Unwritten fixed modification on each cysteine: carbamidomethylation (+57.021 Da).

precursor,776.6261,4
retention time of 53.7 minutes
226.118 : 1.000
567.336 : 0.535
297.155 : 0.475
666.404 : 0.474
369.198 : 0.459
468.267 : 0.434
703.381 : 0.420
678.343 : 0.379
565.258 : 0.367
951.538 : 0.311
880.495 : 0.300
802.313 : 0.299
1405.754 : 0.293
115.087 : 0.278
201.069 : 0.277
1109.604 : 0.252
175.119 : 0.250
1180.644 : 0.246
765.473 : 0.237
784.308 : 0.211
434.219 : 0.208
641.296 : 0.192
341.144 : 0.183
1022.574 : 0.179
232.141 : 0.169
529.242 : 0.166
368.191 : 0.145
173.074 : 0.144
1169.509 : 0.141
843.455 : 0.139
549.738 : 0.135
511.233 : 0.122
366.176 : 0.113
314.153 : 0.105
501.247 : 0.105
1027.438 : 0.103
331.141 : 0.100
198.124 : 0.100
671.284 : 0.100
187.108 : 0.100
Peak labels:
175.119 y1
232.141 y2
369.198 y3
468.267 y4
567.336 y5
666.404 y6
765.473 y7
880.495 y8
951.538 y9
1022.574 y10
1109.604 y11
1180.644 y12
1405.754 y14
703.381 y14^2+
198.124 int PQ-CO
226.118 int PQ
297.155 int PQA
331.141 int SGW
368.191 int PQAA
Putative peptide: PADSGWMPQAAPCLSGAPQASAADVVVVHGR at M+1
Match confidence: 85%
Other candidates: none of these (15%)
Mods: only the fixed ones; Elemental formula: C133H208N40O42S2; Monoisotopic mass: 3101.4811 Da; Bond coverage: 13 of 30; Protein match: 3-ketoacyl-CoA thiolase, peroxisomal (ACAA1, P09110); Observed mass: 3102.475 Da (M+1 peak); Order not fixed by the main ion series: P1-A17, P18-Q19

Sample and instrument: This sample is of Homo sapiens origin. Spectra were acquired by HCD fragmentation.